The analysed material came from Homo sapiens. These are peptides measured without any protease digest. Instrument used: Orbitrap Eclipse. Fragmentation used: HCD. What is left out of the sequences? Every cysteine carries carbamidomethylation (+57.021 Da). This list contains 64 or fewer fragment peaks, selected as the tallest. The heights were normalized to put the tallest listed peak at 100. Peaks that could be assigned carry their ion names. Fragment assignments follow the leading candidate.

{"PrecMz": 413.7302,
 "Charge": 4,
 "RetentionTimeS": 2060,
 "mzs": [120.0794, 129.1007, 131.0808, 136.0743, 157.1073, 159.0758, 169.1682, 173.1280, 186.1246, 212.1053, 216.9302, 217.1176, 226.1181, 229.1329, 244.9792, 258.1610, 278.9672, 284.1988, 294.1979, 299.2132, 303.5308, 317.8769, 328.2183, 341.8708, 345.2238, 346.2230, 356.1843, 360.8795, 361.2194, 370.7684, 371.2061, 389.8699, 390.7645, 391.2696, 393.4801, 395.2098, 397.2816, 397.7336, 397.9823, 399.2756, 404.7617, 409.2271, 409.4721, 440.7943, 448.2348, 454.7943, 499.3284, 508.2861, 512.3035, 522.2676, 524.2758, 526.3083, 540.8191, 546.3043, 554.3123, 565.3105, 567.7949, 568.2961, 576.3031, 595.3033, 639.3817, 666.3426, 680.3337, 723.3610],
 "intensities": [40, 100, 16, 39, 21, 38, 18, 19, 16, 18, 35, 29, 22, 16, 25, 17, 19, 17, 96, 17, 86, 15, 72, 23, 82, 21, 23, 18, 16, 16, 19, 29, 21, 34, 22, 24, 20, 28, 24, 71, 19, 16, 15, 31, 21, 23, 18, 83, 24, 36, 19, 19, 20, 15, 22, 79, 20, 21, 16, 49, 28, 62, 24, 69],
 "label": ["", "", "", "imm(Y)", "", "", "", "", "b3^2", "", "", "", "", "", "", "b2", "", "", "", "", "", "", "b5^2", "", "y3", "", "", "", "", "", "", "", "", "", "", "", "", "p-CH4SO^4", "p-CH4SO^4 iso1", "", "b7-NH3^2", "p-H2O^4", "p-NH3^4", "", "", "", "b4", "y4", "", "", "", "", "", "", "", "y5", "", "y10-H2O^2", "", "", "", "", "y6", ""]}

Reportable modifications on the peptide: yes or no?
Yes. To be listed: oxidation on M8.

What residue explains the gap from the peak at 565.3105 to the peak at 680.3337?
For a gap of 115.0232, the match is aspartate (D), with residue mass 115.0269.

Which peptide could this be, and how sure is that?
RTLKRLGM[Oxidation]DGYRGI, probability 0.99

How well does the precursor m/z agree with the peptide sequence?
From the calculated m/z, 413.7320, an error of -4.3 ppm follows.

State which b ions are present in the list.
b2, b3, b4 and b5.